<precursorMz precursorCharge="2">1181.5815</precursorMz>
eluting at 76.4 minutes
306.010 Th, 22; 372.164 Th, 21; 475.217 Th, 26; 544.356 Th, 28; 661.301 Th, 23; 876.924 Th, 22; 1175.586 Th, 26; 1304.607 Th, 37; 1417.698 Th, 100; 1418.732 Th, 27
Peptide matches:
- [Gln->pyro-Glu]-QYTVWGQVIEGMDNVDQIKR 0.90
Calculated monoisotopic mass: 2361.1423 Da
Precursor mass error: +2.6 ppm
Share of listed intensity explained: 78%
Bond coverage: 6 of 19
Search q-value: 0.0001
Stretches of unproven order: Q1-V4, G6-V8, G11-D16, Q17-R20
Labelled peaks:
m/z 1417.698: y_12
m/z 1304.607: y_11
m/z 544.356: y_4
m/z 1175.586: y_10
m/z 475.217: b_4
m/z 661.301: b_5
m/z 372.164: internal WGQ

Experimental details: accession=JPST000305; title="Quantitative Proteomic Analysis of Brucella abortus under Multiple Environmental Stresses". Species of origin: Brucella abortus. The peptides result from digestion with trypsin. The spectra were recorded on Q Exactive.